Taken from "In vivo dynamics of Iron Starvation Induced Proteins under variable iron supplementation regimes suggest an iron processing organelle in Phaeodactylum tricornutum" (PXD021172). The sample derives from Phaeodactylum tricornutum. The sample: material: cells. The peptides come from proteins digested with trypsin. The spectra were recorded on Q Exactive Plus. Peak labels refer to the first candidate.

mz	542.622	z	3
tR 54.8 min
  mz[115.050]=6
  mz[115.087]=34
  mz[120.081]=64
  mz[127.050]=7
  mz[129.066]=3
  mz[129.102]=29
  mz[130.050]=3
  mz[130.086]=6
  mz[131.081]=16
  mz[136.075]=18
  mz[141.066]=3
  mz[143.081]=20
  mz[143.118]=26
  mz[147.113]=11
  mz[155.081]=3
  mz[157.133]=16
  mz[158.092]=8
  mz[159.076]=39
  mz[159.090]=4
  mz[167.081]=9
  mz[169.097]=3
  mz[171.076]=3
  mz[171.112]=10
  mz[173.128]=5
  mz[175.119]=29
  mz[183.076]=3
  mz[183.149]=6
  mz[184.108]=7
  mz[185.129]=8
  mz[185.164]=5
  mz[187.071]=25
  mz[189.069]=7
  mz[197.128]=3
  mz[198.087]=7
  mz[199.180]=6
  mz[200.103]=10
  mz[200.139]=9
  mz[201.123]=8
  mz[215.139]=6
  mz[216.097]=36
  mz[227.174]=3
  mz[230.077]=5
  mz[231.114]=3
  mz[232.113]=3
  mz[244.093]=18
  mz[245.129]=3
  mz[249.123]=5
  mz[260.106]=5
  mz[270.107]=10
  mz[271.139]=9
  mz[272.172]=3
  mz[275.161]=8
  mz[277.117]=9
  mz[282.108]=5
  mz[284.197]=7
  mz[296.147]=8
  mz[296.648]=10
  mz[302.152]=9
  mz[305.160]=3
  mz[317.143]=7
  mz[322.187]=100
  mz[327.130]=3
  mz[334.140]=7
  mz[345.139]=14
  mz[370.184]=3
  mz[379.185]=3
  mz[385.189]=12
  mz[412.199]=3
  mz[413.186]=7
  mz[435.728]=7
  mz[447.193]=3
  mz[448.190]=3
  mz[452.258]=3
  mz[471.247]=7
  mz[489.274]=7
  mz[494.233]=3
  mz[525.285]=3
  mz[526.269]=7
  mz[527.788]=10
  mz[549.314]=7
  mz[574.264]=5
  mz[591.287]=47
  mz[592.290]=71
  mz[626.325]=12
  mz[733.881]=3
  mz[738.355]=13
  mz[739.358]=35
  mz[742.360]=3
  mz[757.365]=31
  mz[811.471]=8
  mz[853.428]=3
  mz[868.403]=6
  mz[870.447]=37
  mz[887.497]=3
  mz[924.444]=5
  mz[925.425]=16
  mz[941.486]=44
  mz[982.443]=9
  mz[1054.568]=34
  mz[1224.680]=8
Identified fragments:
941.486: y8
870.447: y7
739.358: y6-18
115.087: a2
1054.568: y9
757.365: y6
143.081: b2
626.325: y5
527.788: y9(2+)
271.139: b3
1224.680: y11
435.728: y7(2+)
471.247: y8(2+)
379.185: y6(2+)
370.184: y6-18(2+)
733.881: y13-17(2+)
Candidates:
1. AAQMGILALMVHEEL: 90%
Modified residues: none; Formula: C71H120N18O21S2; Calculated monoisotopic mass: 1624.8317 Da; Bonds covered: 8 of 14; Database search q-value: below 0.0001; Protein: Fucoxanthin-chlorophyll a/c light-harvesting protein (ptfcp121, P93498); Organism: Phaeodactylum tricornutum; Precursor neutral mass: 1624.844 Da